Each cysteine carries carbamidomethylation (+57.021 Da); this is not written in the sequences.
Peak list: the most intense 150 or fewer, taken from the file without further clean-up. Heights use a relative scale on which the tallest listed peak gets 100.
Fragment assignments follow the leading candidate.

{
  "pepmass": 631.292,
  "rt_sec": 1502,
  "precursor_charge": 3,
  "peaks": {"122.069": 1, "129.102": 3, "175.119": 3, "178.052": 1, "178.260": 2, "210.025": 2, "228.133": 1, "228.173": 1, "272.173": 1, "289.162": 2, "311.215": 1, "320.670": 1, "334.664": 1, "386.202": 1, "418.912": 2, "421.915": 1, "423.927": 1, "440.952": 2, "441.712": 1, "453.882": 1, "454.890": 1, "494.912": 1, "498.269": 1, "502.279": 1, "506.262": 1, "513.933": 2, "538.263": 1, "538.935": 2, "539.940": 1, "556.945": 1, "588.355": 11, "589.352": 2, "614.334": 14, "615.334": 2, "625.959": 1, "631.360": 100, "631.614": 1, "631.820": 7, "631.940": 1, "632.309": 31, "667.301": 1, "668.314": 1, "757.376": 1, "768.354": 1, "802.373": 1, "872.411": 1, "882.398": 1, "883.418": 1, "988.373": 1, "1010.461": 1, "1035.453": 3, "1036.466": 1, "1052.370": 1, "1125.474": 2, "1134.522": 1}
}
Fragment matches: 175.119 y1, 334.664 b5 2+, 441.712 b7 2+, 538.263 y4, 667.301 y5, 668.314 b5, 768.354 y6, 802.373 y13 2+, 882.398 b7, 1010.461 b8, 1125.474 y9
Best hit: CKIEHVDQNTEEFSR [0.99]
PTMs: only the fixed ones; Molecular formula: C78H122N24O29S; Share of listed intensity explained: 6%; Cleavages seen: 9 of 14; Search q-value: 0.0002; From protein: Protein mono-ADP-ribosyltransferase PARP4 (Parp4, E9PYK3); Protein's organism: Mus musculus; Measured neutral mass: 1890.854 Da; Residues the ladder does not order: C1-K2, I3-H5, E12-S14

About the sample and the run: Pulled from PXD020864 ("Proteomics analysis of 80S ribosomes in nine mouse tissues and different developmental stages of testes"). The sample was sourced from Mus musculus. Sample details: material: liver; time: adult; extract: 80S ribosome (monosome) proteins. Digestion of the proteins employed trypsin. Instrument used: Orbitrap Fusion Lumos. Fragmentation used: HCD.